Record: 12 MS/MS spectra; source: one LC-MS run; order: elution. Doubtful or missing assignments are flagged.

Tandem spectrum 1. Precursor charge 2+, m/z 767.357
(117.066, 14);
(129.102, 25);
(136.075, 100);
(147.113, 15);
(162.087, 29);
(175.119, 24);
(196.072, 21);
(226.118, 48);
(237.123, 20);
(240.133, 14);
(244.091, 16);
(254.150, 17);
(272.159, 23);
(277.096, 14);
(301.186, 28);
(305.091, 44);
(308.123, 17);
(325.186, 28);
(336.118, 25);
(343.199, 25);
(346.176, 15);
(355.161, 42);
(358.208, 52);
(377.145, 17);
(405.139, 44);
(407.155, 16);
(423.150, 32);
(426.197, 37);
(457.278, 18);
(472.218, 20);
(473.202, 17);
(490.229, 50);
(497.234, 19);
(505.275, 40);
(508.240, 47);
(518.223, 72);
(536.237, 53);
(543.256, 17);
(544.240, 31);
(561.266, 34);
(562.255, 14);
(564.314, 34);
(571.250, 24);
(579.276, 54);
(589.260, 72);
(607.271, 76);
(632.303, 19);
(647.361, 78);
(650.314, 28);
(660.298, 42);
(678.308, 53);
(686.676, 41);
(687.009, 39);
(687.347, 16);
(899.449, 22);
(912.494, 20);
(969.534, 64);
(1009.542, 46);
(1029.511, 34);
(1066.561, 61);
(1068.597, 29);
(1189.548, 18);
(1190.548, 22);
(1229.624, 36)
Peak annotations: {"y(1) +R": 175.119, "y(8)": 912.494, "y(9) +P": 1009.542, "y(9)(2+)": 505.275, "y(10) +G": 1066.561, "y(11) +Y": 1229.624, "b(2) +(cam)-SC(cam)": 305.091, "a(1)": 117.066, "a(2)": 277.096, "imm Y": 136.075}
Sequence: (cam)-SC(cam)YGPPNGIQVER
Probability: 0.30
Alternative assignments: none found

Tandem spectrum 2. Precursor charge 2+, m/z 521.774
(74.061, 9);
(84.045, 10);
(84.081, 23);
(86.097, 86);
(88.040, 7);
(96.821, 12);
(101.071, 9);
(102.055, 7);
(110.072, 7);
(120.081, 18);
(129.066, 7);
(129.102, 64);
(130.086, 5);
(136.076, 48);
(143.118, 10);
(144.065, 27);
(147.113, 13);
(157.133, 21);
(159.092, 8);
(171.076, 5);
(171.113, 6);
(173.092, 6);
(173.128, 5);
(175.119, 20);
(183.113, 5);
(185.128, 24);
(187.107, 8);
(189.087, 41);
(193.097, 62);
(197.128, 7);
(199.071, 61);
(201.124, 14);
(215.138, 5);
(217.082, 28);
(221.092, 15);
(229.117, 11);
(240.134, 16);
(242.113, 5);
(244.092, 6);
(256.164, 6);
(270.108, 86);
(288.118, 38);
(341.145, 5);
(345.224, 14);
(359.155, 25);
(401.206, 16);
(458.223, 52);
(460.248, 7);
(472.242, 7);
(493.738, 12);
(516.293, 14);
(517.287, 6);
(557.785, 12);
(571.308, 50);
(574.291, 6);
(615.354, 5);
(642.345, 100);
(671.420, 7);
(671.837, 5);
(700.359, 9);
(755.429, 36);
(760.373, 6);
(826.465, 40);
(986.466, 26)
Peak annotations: {"y(1) +K": 147.113, "y(3) +N(-nh3)D": 359.155, "y(4) +V": 458.223, "y(5) +I": 571.308, "y(6) +A": 642.345, "y(7) +L": 755.429, "y(8) +A": 826.465, "b(2) +DT": 217.082, "b(3) +A": 288.118, "b(4) +L": 401.206, "b(5) +A": 472.242, "y(1)-H2O": 129.102, "y(1)-NH3": 130.086, "y(3)-H2O": 341.145, "b(2)-H2O": 199.071, "b(3)-H2O": 270.108, "a(1)": 88.040, "a(2)": 189.087, "internal AL-CO": 157.133, "internal TA": 173.092, "internal AL": 185.128, "internal ALA": 256.164, "imm T": 74.061, "imm K-NH3": 84.081, "imm L/I": 86.097}
Sequence: DTALAIVN(-nh3)DK
Probability: 0.75
Alternative assignments: none found

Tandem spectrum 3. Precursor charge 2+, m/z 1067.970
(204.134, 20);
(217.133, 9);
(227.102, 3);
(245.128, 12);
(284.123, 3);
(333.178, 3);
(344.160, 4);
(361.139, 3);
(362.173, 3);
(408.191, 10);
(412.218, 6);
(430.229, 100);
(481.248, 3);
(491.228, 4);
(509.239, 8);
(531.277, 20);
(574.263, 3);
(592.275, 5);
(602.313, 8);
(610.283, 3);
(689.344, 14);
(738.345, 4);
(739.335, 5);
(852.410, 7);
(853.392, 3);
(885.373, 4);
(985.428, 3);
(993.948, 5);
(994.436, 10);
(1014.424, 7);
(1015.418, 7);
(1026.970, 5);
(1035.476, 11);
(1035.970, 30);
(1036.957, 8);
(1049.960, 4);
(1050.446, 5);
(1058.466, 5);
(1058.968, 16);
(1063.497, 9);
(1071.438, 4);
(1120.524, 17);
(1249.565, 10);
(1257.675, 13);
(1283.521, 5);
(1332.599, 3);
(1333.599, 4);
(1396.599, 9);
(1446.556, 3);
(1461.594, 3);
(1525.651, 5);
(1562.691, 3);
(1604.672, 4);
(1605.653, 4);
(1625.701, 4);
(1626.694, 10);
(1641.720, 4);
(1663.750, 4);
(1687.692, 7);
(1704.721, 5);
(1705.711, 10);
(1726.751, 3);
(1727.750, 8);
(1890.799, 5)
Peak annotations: {"y(2) +GK": 204.134, "y(3) +E": 333.178, "y(4) +P": 430.229, "y(5) +T": 531.277, "y(6) +A": 602.313, "y(7) +S": 689.344, "y(8) +Y": 852.410, "y(10) +PN": 1063.497, "y(11) +G": 1120.524, "y(12) +E": 1249.565, "y(13) +M(ox)": 1396.599, "y(14) +Q(deam)": 1525.651, "y(15) +T": 1626.694, "y(16) +T": 1727.750, "y(17) +Y": 1890.799, "y(18)(2+) +P": 994.436, "b(2) +FP": 245.128, "b(3) +Y": 408.191, "b(4) +T": 509.239, "b(5) +T": 610.283, "b(6) +Q(deam)": 739.335, "b(11)": 1283.521, "b(14) +YSA": 1604.672, "b(15) +T": 1705.711, "y(4)-H2O": 412.218, "y(13)-CH4SO": 1332.599, "y(15)-CH4SO": 1562.691, "y(16)-CH4SO": 1663.750, "y(18)-H2O(2+)": 985.428, "b(4)-H2O": 491.228, "b(5)-H2O": 592.275, "b(15)-H2O": 1687.692, "a(2)": 217.133, "precursor-CH4SO(2+)": 1035.970, "precursor-H2O(2+)": 1058.968, "internal PE": 227.102, "internal EGP": 284.123, "internal PYT-H2O": 344.160, "internal PYT": 362.173, "y(13)-CH4SO iso1": 1333.599}
Sequence: FPYTTQ(deam)M(ox)EGPNYSATPEGK
Probability: 0.75
Alternative assignments: FPYTTQM(ox)EGPNYSATPEGK with an M+1 precursor (0.25)
The 1 Da shift has two readings: isotope or deamidation.

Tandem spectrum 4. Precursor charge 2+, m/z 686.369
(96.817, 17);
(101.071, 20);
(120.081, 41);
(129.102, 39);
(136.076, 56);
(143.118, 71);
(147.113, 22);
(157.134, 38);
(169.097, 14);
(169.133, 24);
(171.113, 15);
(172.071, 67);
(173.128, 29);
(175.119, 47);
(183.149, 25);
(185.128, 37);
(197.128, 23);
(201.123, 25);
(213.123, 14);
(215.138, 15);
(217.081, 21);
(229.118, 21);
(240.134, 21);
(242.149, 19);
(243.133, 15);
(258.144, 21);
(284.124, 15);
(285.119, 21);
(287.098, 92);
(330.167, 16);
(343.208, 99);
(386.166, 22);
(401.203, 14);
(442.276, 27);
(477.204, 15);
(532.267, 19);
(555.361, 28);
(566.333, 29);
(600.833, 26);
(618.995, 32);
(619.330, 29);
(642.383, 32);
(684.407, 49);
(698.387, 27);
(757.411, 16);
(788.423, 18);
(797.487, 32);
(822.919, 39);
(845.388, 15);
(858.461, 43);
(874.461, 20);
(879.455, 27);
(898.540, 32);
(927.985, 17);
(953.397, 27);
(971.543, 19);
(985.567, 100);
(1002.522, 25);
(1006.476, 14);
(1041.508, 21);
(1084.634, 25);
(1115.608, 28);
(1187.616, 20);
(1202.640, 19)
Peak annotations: {"y(1) +R": 175.119, "y(3) +PA": 343.208, "y(4) +V": 442.276, "y(5) +L": 555.361, "y(6) +E": 684.407, "y(7) +L": 797.487, "y(8) +T": 898.540, "y(9) +S": 985.567, "y(10) +V": 1084.634, "b(2) +NG": 172.071, "b(3) +D": 287.098, "b(4) +V": 386.166}
Sequence: NGDVSTLELVPAR with an M+1 precursor
Probability: 0.99
Alternative assignments: none found
Modified residues: none
Intensity explained: 33%
Cleavages seen: 10 of 12

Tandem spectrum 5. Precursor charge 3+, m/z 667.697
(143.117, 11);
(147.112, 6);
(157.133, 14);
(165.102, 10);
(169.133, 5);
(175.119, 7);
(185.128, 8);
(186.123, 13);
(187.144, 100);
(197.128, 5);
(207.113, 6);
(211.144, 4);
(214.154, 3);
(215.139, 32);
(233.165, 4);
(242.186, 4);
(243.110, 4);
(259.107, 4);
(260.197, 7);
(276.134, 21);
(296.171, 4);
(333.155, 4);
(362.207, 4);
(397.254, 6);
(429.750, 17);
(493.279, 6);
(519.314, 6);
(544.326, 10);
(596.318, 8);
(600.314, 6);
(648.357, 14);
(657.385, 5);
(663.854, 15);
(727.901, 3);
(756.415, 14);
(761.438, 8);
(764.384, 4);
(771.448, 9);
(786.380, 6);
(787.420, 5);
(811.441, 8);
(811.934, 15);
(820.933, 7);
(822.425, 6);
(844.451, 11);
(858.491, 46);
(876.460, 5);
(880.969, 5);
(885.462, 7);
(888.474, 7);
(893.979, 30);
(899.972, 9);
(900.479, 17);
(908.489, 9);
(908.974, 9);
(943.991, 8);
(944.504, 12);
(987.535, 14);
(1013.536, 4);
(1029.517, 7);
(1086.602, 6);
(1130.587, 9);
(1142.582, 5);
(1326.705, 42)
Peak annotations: {"y(1) +K": 147.112, "y(2) +L": 260.197, "y(5) +ATS": 519.314, "y(6) +E": 648.357, "y(7) +L": 761.438, "y(8) +P": 858.491, "y(8)(2+)": 429.750, "y(9) +E": 987.535, "y(10) +V": 1086.602, "y(14)(2+)": 787.420, "y(15)(2+) +N": 844.451, "y(16)(2+) +Q": 908.489, "y(17)(2+) +A": 943.991, "b(2) +LA": 185.128, "b(7)": 786.380, "b(9) +KV": 1013.536, "b(10) +E": 1142.582, "y(2)-H2O": 242.186, "y(16)-NH3(2+)": 899.972, "a(2)": 157.133, "y(16)-NH3(2+) iso1": 900.479}
Sequence: LAQNMLDKVEPLEATSLK with an M+1 precursor
Probability: 0.99
Alternative assignments: none found
Modified residues: none
Intensity explained: 31%
Cleavages seen: 13 of 17

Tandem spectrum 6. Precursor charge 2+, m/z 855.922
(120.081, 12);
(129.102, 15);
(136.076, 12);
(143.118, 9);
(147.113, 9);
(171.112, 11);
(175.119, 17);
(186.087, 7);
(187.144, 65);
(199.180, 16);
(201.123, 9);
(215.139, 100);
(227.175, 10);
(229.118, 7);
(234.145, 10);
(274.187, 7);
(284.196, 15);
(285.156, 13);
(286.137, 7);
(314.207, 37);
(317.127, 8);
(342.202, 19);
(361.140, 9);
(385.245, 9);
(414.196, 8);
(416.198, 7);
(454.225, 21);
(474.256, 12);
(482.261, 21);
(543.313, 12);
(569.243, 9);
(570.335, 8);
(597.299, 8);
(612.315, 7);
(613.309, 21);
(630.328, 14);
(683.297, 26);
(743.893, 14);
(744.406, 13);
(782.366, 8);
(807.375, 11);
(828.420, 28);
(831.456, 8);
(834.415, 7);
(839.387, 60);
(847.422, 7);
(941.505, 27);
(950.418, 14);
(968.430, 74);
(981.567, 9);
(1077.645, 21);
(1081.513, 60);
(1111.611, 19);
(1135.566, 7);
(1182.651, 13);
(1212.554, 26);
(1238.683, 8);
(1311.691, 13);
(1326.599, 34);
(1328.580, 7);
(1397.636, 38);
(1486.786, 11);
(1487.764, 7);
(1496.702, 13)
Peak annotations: {"y(1) +K": 147.113, "y(2) +S": 234.145, "y(4) +GY": 454.225, "y(6) +NN(deam)": 683.297, "y(7) +V": 782.366, "y(8) +G": 839.387, "y(9) +E": 968.430, "y(10) +I": 1081.513, "y(11) +M": 1212.554, "y(12) +N": 1326.599, "y(13) +A": 1397.636, "y(14) +V": 1496.702, "b(2) +TL": 215.139, "b(3) +V": 314.207, "b(4) +A": 385.245, "b(6) +NM": 630.328, "y(1)-H2O": 129.102, "y(9)-H2O": 950.418, "b(5)-NH3": 482.261, "b(6)-H2O": 612.315, "a(2)": 187.144, "internal VA-CO": 143.118, "internal VA": 171.112, "internal AN": 186.087, "internal LVA": 284.196, "internal VAN": 285.156, "internal EGV": 286.137, "internal ANM": 317.127, "internal VANM": 416.198, "imm Y": 136.076}
Sequence: TLVANMIEGVNN(deam)GYSK
Probability: 0.90
Alternative assignments: TLVANMIEGVN(deam)NGYSK (0.05)
The fragments leave the site open.
Modified residues: deamidation on N12
Intensity explained: 64%
Cleavages seen: 12 of 15

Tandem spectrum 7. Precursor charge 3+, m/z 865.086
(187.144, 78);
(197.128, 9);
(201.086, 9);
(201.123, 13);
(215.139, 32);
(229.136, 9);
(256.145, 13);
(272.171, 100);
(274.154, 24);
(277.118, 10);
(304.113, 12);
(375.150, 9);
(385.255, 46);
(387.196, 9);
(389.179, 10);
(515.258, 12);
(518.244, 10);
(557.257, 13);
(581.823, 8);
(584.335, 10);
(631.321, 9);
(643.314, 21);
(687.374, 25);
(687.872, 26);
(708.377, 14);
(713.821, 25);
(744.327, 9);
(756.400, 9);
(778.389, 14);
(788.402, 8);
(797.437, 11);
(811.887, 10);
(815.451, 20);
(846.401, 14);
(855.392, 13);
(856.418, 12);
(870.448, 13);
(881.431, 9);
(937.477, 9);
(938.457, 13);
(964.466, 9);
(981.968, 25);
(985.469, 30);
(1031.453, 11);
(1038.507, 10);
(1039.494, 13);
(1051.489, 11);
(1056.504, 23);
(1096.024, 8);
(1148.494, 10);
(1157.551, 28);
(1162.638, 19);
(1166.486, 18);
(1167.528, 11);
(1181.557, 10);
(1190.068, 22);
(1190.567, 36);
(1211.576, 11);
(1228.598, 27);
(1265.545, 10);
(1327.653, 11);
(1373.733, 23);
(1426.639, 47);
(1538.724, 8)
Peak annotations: {"y(3) +PIR": 385.255, "y(6) +W(ox)LD": 815.451, "y(9) +PHI": 1162.638, "y(9)(2+)": 581.823, "y(11) +PN": 1373.733, "y(11)(2+)": 687.374, "y(13)(2+) +SD": 788.402, "y(15)(2+) +AD": 881.431, "y(16)(2+) +N": 938.457, "y(17)(2+) +S": 981.968, "y(18)(2+) +I": 1038.507, "y(19)(2+) +D": 1096.024, "y(21)(2+) +ST": 1190.068, "b(2) +TI": 215.139, "b(5) +STD": 518.244, "b(6) +I": 631.321, "y(6)-H2O": 797.437, "y(21)-NH3(2+)": 1181.557, "b(2)-H2O": 197.128, "a(2)": 187.144, "internal STD": 304.113, "internal PHIW(ox)LD": 778.389, "y(11)(2+) iso1": 687.872, "y(21)(2+) iso1": 1190.567}
Sequence: TISTDISNADSDPNPHIW(ox)LDPIR
Probability: 0.70
Alternative assignments: none found

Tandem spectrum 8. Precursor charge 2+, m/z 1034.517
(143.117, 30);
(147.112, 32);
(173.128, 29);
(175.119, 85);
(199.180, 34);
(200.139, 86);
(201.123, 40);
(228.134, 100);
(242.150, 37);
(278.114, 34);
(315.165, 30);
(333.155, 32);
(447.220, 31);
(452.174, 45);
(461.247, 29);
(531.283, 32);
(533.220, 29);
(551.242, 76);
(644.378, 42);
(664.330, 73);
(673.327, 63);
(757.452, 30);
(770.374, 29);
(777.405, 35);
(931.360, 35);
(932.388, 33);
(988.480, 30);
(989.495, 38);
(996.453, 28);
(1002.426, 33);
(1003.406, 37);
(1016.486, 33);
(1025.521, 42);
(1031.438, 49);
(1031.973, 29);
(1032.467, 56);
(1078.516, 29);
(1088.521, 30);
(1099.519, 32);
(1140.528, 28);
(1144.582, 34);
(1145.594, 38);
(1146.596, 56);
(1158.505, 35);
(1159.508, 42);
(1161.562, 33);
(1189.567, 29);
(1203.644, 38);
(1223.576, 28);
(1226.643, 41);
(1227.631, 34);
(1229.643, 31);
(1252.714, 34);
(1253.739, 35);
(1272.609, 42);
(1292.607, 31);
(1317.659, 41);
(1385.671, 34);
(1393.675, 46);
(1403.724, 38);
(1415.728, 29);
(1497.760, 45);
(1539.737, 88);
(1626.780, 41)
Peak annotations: {"y(1) +R": 175.119, "y(9)": 989.495, "y(11) +TA": 1161.562, "y(13) +Q(deam)I": 1403.724, "b(2) +NY": 278.114, "b(6)": 664.330, "y(13)-H2O": 1385.671}
Sequence: NYISSVQ(deam)ITAAETVGVEER with an M+1 precursor
Probability: 0.50
Alternative assignments: none found

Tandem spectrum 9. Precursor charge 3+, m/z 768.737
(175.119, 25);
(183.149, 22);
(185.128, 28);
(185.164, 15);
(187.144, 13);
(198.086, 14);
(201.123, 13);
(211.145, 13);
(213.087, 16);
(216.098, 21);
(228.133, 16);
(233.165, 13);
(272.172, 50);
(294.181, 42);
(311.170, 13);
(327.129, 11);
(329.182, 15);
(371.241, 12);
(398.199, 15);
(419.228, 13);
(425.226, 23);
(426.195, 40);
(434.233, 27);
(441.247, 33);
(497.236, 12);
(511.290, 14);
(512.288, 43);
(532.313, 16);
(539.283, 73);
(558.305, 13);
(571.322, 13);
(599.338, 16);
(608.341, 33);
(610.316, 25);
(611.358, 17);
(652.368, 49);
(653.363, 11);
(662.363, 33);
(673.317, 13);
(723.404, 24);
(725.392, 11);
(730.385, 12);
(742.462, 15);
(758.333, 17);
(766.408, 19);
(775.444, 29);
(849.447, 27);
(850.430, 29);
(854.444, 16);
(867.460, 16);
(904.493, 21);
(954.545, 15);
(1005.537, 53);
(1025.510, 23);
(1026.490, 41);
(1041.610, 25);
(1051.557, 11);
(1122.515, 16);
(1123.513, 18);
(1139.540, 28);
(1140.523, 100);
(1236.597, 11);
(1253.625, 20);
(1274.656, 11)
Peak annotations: {"y(2) +FK": 294.181, "y(3) +F": 441.247, "y(4) +A": 512.288, "y(5) +V": 611.358, "y(6) +N": 725.392, "y(7) +Q(deam)": 854.444, "y(9) +GD": 1026.490, "y(10) +N": 1140.523, "y(11) +L": 1253.625, "b(2) +AL": 185.128, "b(7)": 610.316, "b(8) +I": 723.404, "y(10)-H2O": 1122.515, "y(10)-NH3": 1123.513, "y(11)-NH3": 1236.597, "internal INT-H2O": 311.170, "internal PDGG": 327.129, "internal INT": 329.182, "internal PDGGV": 426.195, "internal PDGGVI": 539.283}
Sequence: ALPDGGVIINTLNGDQ(deam)NVAFFK
Probability: 0.85
Alternative assignments: ALPDGGVIINTLNGDQN(deam)VAFFK (0.10)
The fragments leave the site open.
Modified residues: deamidation on Q16
Intensity explained: 40%
Cleavages seen: 12 of 21

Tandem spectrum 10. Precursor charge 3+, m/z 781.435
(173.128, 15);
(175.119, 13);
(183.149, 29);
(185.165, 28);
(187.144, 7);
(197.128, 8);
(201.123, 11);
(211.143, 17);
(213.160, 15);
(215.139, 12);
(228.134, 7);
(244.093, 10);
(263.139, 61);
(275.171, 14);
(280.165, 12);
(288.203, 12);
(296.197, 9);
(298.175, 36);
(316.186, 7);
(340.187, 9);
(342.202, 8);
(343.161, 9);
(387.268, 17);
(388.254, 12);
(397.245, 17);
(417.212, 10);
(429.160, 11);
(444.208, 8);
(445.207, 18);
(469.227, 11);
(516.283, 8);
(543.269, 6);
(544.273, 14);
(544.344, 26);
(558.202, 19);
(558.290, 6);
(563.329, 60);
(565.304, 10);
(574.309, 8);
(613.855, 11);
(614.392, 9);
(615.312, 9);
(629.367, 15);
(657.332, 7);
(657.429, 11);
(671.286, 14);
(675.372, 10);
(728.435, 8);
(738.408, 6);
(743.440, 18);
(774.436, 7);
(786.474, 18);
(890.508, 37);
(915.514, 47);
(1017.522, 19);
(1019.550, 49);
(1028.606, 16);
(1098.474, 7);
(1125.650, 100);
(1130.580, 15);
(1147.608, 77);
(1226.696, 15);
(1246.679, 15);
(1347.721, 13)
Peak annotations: {"y(3) +GAK": 275.171, "y(4) +I": 388.254, "y(6) +GV": 544.344, "y(7) +I": 657.429, "y(8) +E": 786.474, "y(9) +E": 915.514, "y(10) +I": 1028.606, "y(11) +P": 1125.650, "y(11)(2+)": 563.329, "y(12) +T": 1226.696, "y(12)(2+)": 613.855, "b(2) +LV": 213.160, "b(3) +T(fo)": 342.202, "b(6) +YGI": 675.372, "b(7) +V": 774.436, "b(10) +AGD": 1017.522, "y(2)-NH3": 201.123, "b(5)-H2O": 544.273, "a(2)": 185.165, "internal VAG": 228.134, "internal AGD": 244.093, "internal VTP-H2O": 280.165, "internal VTP": 298.175, "internal PIE": 340.187, "internal VAGD": 343.161, "internal PIEE": 469.227}
Sequence: LVT(fo)YGIVAGDVTPIEEIGVIGAK
Probability: 0.85
Alternative assignments: none found
Modified residues: formylation on T3
Intensity explained: 46%
Cleavages seen: 14 of 22

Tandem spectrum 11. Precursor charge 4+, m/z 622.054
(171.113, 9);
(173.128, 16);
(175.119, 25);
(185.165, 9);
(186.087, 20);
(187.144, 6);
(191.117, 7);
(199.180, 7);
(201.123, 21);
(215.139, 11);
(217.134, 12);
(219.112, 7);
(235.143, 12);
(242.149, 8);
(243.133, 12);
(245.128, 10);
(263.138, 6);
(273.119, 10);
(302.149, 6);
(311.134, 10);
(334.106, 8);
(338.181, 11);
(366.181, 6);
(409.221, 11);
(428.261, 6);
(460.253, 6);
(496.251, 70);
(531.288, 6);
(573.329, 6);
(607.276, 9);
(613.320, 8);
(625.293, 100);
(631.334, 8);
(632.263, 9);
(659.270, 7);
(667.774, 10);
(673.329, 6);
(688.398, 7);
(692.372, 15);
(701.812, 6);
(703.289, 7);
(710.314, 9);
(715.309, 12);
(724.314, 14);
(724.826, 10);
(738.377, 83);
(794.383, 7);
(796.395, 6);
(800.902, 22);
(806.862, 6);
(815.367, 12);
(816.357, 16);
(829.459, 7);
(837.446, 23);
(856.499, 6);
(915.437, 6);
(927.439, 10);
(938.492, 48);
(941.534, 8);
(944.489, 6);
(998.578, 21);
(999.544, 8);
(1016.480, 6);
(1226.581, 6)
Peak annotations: {"y(1) +R": 175.119, "y(2) +Y": 338.181, "y(3) +A": 409.221, "y(4) +S": 496.251, "y(5) +E": 625.293, "y(6) +I": 738.377, "y(7) +V": 837.446, "y(8) +T": 938.492, "b(2) +AN": 186.087, "b(3) +S": 273.119, "b(12)(2+)": 667.774, "b(13)(2+) +L": 724.314, "y(5)-H2O": 607.276, "b(13)-H2O(2+)": 715.309, "b(15)-H2O(2+)": 815.367, "internal VT-CO": 173.128, "internal VT": 201.123, "internal IE-CO": 215.139, "internal IE": 243.133, "internal SMD": 334.106}
Sequence: ANSMDIAMDRDNLVTVIESAYR with an M+1 precursor
Probability: 0.99
Alternative assignments: none found
Modified residues: none
Intensity explained: 58%
Cleavages seen: 12 of 21

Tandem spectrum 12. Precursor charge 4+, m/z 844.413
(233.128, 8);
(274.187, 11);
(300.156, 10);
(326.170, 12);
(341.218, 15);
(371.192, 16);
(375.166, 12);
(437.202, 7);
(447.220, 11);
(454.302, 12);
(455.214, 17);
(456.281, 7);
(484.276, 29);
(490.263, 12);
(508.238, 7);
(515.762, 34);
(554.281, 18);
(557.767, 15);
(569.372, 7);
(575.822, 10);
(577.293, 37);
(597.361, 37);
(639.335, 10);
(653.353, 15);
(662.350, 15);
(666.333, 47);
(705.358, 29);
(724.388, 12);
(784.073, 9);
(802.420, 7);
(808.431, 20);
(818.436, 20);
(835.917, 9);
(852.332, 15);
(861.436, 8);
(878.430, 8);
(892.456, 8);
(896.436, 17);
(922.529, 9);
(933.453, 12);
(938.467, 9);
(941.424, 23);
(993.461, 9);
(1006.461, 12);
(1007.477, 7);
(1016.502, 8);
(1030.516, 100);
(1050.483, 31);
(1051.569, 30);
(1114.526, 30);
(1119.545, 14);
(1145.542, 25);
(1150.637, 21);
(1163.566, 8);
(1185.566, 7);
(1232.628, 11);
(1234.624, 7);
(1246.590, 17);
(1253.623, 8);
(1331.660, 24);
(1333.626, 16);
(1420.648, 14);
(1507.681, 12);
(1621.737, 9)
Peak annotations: {"y(2) +VR": 274.187, "y(4) +SE": 490.263, "y(5) +S": 577.293, "y(6) +Q": 705.358, "y(7) +L": 818.436, "y(8) +D": 933.453, "y(9) +P": 1030.516, "y(9)(2+)": 515.762, "y(10) +D": 1145.542, "y(11) +T": 1246.590, "y(12) +S": 1333.626, "y(13) +S": 1420.648, "y(14) +S": 1507.681, "y(15) +N": 1621.737, "y(17)(2+) +PY": 941.424, "b(4)": 371.192, "b(5) +L": 484.276, "b(6) +L": 597.361, "b(9) +PDI": 922.529, "b(10) +E": 1051.569, "b(11) +V": 1150.637, "a(5)": 456.281, "internal LAD": 300.156, "internal LPD": 326.170, "internal PYN": 375.166, "internal PDIE": 455.214, "internal PDIEV": 554.281, "internal PDIEVV": 653.353}
Sequence: ALADLLPDIEVVAGDPYNSSSTDPDLQSSEVR with an M+1 precursor
Probability: 0.99
Alternative assignments: none found
Modified residues: none
Intensity explained: 57%
Cleavages seen: 20 of 31

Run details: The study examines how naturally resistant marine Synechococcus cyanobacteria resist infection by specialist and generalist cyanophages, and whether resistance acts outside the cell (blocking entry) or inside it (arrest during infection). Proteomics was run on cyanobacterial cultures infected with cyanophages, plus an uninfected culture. Sample conditions: organism: Synechococcus; treatment: cyanophage infection. Protein cleavage by trypsin. MS instrument: Q Exactive | fragmentation: HCD.